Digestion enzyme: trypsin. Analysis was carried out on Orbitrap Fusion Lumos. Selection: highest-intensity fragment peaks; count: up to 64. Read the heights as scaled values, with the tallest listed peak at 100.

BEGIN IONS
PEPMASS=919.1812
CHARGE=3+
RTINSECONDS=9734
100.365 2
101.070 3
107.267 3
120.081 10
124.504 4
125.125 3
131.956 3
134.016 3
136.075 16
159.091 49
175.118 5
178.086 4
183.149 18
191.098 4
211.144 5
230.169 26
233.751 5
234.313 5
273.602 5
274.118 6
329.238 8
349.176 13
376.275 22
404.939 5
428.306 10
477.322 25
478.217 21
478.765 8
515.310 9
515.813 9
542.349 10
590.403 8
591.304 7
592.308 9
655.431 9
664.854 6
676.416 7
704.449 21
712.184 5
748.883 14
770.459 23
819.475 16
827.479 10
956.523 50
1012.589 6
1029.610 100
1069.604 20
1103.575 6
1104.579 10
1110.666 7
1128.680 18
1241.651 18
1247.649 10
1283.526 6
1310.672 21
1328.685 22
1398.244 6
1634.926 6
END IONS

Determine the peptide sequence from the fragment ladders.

The precursor, m/z 919.1812 with charge state 3+, has neutral mass 2754.522 Da.

With water plus a proton (19.018) as the starting point, the y ladder from the C-terminus reads:
y1 376.275: +357.257 = K(+229.16)
y2 477.322: +101.047 = T
y3 590.403: +113.081 = L/I
y4 704.449: +114.046 = N
y5 819.475: +115.026 = D
y7 1029.610: +210.135 = perhaps L/I + P (order unknown)
y8 1128.680: +99.070 = V
From: last y ion; to: whole peptide (MH+); difference: 1626.85 = an unread stretch

The b series goes from the N-terminus, and its starting value is a proton (1.007):
b1 329.238: +328.231 = V with the terminal +229.16
b2 428.306: +99.068 = V
b3 542.349: +114.043 = N
b4 655.431: +113.082 = L/I
b5 770.459: +115.028 = maybe D
b6 827.479: +57.020 = G
b7 956.523: +129.044 = E
b8 1069.604: +113.081 = L/I
b10 1241.651: +172.047 = perhaps D + G (order unknown)
b11 1328.685: +87.034 = S

Between the cleavages of b 1328.685 and y 1128.680, by the precursor mass: 299.17 = perhaps L/I + W (order unknown)

These steps get as far as [TMT6plex]-VVNL[115.028]GEL[172.047]S[299.17]V[210.135]DNLTK[TMT6plex], leaving the gaps open. Any L could be I.

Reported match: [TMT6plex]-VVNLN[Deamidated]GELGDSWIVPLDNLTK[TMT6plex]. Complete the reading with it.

The gap of 115.028 is N[Deamidated], calculated 115.027.
The gap of 172.047 is GD, calculated 172.048.
The gap of 299.17 is WI, calculated 299.163.
The gap of 210.135 is PL, calculated 210.137.
Whole peptide: calculated 2754.521 Da, measured 2754.522.

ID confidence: firm
Peak identities: 1029.610 = y7, 956.523 = b7, 159.091 = imm. W, 230.169 = tag ion, 477.322 = y2, 770.459 = b5, 376.275 = y1, 1328.685 = b11, 704.449 = y4, 1310.672 = b11-H2O, 1069.604 = b8, 1128.680 = y8, 183.149 = internal-PL-CO, 1241.651 = b10, 819.475 = y5, 827.479 = b6, 428.306 = b2, 542.349 = b3, 515.813 = y7++ 13C, 655.431 = b4, 515.310 = y7++, 329.238 = b1, 590.403 = y3, 1110.666 = y8-H2O, 274.118 = internal-SW, 1012.589 = y7-NH3, 211.144 = internal-PL